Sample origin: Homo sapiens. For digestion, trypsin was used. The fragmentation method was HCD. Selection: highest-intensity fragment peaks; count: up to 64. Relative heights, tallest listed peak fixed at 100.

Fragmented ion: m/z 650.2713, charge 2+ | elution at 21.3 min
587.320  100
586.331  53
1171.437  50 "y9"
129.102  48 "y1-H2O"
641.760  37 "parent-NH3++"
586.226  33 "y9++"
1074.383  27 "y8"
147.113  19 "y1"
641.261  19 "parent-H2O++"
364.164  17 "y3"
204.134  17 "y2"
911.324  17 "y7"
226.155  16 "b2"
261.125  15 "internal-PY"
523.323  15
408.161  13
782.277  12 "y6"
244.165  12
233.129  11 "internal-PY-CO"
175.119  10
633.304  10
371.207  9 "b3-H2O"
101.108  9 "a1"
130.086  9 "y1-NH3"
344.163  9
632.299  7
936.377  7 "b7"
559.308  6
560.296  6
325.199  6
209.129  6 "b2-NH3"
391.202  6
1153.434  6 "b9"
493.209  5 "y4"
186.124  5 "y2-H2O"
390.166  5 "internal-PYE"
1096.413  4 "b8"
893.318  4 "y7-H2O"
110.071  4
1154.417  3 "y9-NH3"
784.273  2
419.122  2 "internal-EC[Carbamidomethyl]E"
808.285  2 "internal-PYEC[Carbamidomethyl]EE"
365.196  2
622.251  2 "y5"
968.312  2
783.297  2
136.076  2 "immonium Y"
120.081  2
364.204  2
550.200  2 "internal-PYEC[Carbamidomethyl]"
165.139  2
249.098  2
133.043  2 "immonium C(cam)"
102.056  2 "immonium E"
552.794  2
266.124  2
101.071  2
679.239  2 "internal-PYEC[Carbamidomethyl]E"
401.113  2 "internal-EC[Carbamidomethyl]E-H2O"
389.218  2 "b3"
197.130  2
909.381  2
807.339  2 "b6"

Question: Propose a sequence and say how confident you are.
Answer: KPYEC[Carbamidomethyl]EEC[Carbamidomethyl]GK
Confidence: very high, 99%

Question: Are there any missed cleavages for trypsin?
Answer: No, none.

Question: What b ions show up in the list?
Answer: b2, b3, b6, b7, b8 and b9.

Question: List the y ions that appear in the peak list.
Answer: y1, y2, y3, y4, y5, y6, y7, y8 and y9.

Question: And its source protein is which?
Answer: Zinc finger protein 114 (ZNF114, Q8NC26), residues 359 to 368 (not unique: other genes encoding it, 8).